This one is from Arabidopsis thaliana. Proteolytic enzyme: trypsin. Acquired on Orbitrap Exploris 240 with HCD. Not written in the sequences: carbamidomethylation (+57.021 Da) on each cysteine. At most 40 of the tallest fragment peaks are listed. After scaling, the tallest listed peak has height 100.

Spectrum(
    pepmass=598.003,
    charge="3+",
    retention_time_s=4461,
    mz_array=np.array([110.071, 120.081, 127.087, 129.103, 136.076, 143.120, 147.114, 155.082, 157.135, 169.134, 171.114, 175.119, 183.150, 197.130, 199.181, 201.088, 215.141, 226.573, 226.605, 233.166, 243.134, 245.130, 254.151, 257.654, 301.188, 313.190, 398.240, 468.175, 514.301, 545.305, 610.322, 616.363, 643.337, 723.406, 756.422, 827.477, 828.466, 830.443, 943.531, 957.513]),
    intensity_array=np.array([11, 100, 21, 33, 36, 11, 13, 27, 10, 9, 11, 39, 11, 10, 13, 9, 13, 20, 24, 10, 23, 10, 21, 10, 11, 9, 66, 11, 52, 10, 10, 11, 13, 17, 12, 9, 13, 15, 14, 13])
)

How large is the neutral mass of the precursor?
It comes to 1790.987 Da, via (m/z − 1.00728) × 3.

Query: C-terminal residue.
Arginine (R).

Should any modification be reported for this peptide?
Yes, it carries cyclisation to pyroglutamate on the N-terminus.

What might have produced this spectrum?
- (pyro)-QLKQELLEAIEPLER 99%

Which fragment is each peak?
y1+ at 175.119 | y4+ at 514.301 | y4++ at 257.654 | y6+ at 756.422 | b5+ at 610.322 | b6+ at 723.406 | a2+ at 197.130